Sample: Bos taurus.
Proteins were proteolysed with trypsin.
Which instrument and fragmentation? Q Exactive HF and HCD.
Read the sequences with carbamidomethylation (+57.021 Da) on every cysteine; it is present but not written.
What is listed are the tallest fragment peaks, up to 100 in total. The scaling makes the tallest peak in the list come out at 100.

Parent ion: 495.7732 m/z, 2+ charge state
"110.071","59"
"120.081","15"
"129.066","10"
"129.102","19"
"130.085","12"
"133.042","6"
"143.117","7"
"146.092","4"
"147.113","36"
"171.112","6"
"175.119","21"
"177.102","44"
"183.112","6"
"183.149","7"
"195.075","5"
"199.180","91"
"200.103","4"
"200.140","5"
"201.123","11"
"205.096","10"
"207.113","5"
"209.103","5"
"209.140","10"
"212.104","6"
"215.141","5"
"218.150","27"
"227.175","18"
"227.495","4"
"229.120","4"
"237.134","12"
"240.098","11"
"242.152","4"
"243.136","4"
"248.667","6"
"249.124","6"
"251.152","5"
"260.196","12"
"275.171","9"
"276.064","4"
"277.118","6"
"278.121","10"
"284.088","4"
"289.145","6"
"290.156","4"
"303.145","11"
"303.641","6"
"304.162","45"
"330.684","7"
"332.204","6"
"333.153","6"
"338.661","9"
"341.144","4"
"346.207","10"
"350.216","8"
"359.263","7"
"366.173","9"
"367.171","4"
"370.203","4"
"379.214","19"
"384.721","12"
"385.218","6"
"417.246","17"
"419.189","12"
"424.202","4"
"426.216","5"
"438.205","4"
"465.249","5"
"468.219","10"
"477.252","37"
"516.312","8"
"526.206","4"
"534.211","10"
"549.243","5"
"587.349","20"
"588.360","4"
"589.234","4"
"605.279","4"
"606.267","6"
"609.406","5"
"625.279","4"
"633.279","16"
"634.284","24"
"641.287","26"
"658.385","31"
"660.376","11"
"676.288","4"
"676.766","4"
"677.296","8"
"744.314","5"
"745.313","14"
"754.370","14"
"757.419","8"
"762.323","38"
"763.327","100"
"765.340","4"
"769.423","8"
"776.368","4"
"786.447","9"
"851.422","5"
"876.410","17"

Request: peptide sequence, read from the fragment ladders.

The precursor at m/z 495.7732, charge 2+, has a neutral mass of 989.532 Da.

y ladder (C-terminus first), start = water + proton (19.018):
y1 147.113: +128.095 = K
y2 218.150: +71.037 = A
y3 275.171: +57.021 = G
y4 346.207: +71.036 = A
y5 417.246: +71.039 = A
y6 516.312: +99.066 = V
y7 587.349: +71.037 = A
y8 658.385: +71.036 = A
y9 786.447: +128.062 = Q
Remainder from the last y ion to MH+: 204.09 = a gap that may be F + G (this step gives no order)

Starting from a proton (1.007), the b series reads from the N-terminus:
b2 205.096: +204.089 = a gap that may be F + G (this step gives no order)
b3 333.153: +128.057 = Q

Sequence with mass gaps: {204.089}QAAVAAGAK.

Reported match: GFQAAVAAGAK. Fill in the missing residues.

204.089 Da is GF, whose residues add up to 204.090.
Peptide mass: 989.529 Da (calculated).

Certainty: confident
Annotated peaks:
177.102	a2
147.113	y1
658.385	y8
218.150	y2
587.349	y7
129.102	y1-H2O
417.246	y5
120.081	Imm-F
130.085	y1-NH3
201.123	y2-NH3
346.207	y4
205.096	b2
275.171	y3
786.447	y9
516.312	y6
769.423	y9-NH3
333.153	b3
385.218	y9-NH3++
200.140	y2-H2O
200.103	int. AAG